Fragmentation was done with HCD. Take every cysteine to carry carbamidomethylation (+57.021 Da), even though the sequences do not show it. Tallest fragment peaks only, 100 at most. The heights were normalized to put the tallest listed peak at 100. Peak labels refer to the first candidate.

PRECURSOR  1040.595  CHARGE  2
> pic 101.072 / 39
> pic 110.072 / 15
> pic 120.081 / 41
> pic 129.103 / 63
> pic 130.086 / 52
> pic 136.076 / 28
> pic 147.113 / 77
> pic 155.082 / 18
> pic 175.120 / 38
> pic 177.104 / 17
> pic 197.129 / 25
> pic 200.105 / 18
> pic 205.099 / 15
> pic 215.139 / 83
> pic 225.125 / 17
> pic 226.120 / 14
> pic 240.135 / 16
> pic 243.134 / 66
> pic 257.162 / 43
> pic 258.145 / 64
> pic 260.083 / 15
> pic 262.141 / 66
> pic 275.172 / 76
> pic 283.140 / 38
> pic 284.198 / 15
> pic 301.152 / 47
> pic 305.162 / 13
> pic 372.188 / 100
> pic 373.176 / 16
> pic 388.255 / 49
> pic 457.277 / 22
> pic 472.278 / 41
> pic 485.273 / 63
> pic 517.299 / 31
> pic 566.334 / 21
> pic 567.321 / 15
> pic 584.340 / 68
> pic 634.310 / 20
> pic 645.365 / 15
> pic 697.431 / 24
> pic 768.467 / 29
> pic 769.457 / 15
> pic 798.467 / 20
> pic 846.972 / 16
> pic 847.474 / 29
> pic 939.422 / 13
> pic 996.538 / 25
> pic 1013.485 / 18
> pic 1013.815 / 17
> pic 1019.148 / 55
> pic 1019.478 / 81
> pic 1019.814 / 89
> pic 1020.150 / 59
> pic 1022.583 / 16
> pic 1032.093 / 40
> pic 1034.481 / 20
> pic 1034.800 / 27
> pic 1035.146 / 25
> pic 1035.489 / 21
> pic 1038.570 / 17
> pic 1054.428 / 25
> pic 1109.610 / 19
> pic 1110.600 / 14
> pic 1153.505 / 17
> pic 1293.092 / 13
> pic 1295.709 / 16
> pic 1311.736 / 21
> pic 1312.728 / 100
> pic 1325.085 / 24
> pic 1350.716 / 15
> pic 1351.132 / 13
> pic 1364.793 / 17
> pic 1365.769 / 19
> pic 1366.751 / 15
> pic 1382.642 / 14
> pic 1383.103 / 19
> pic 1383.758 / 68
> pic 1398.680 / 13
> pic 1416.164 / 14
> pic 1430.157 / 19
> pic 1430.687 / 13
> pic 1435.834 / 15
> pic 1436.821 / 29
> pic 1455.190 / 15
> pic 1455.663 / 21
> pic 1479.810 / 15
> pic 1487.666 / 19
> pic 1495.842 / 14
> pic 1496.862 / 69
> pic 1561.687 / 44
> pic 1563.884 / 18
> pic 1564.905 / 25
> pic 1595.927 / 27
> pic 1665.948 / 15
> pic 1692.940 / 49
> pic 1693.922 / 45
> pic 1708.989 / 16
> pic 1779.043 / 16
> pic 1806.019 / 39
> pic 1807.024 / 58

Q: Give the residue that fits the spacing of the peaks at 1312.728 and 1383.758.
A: It works out to 71.030, which fits alanine (A) (residue mass 71.037).

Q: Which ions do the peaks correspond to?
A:
ion	m/z
y1+ +K	147.113
y2+ +Q	275.172
y3+ +I	388.255
y4+ +Q[+0.9840]	517.299
y5+ +Q	645.365
y11+	1312.728
y12+ +A	1383.758
y13+ +L	1496.862
y14+ +V	1595.927
y14++	798.467
y15+ +L	1708.989
b3+ +ATQ	301.152
b4+ +A	372.188
b5+ +L	485.273
b6+ +V	584.340
b7+ +L	697.431
b8+ +A	768.467
b13+	1364.793
b14+ +A	1435.834
b15+ +Q	1563.884
b16+ +Q[+0.9840]	1692.940
b16++	846.972
b17+ +I	1806.019
y1-H2O+	129.103
y1-NH3+	130.086
y2-H2O+	257.162
y2-NH3+	258.145
y11-NH3+	1295.709
y12-H2O+	1365.769
y12-NH3+	1366.751
y13-NH3+	1479.810
b2-H2O+	155.082
b3-H2O+	283.140
b6-H2O+	566.334
b6-NH3+	567.321
a5+	457.277
parent-NH3++	1032.093
internal QA	200.105
internal EL-CO	215.139
internal EL-H2O	225.125
internal EL	243.134
internal ALV	284.198
Q immonium	101.072
b16++ iso1	847.474
b17+ iso1	1807.024

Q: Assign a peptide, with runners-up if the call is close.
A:
* ATQALVLAPTRELAQQ[+0.9840]IQK | secure

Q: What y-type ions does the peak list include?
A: y1, y2, y3, y4, y5, y11, y12, y13, y14 and y15.

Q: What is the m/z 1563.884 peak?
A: mz=1563.884; ion=b15+; description=the first 15 residues (ATQALVLAPTRELAQ), charge 1+

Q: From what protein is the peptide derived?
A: Eukaryotic initiation factor 4A-I (EIF4A1, P60842), residues 100 to 118.

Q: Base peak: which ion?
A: The m/z 1312.728 peak is y11+, meaning the last 11 residues (PTRELAQQIQK), charge 1+.